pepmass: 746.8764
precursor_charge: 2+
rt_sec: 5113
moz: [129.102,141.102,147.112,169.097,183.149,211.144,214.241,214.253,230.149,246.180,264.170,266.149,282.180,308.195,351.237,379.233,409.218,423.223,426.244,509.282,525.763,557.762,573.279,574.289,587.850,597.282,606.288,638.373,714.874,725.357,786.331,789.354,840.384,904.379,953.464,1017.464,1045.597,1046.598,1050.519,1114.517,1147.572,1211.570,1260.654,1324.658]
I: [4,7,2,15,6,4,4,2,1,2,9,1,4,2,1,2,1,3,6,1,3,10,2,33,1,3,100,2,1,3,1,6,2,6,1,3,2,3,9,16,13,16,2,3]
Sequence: APLPPIDSEM[+15.9949]PPGR - 99%
Mass error: -0.6 ppm | Share of listed intensity explained: 92% | Bonds covered: 8 of 13 | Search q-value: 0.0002 | Neutral mass: 1491.738 Da | Order taken from the database: A1-P2, S8-E9, P11-R14
Peak identities: 141.102 is a2, 169.097 is b2, 183.149 is int PL-CO, 211.144 is int PL, 264.170 is b3-H2O, 282.180 is b3, 308.195 is int PLP, 351.237 is a4, 379.233 is b4, 409.218 is y4-NH3, 423.223 is int PPID, 426.244 is y4, 509.282 is y5-CH4SO, 525.763 is y10-CH4SO²⁺, 557.762 is y10²⁺, 573.279 is y5, 574.289 is y11-CH4SO²⁺, 597.282 is y11-H2O²⁺, 606.288 is y11²⁺, 714.874 is precursor-CH4SO²⁺, 725.357 is y7-CH4SO, 789.354 is y7, 840.384 is y8-CH4SO, 904.379 is y8, 953.464 is y9-CH4SO, 1017.464 is y9, 1050.519 is y10-CH4SO, 1114.517 is y10, 1147.572 is y11-CH4SO, 1211.570 is y11, 1260.654 is y12-CH4SO, 1324.658 is y12

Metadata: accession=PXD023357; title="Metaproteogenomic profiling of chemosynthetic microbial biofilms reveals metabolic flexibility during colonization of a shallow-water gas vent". Experimental condition: organism: microbial mat metagenome (Epsilon- and Gammaproteobacteria); material: filamentous microbial biofilm; setting: shallow-water marine gas vent, about 3 m depth; extract: total protein, Laemmli buffer and urea, in-gel trypsin digest; method: label-free nanoLC-MS/MS, C18, Q Exactive HF, data-dependent acquisition. The peptides come from proteins digested with trypsin.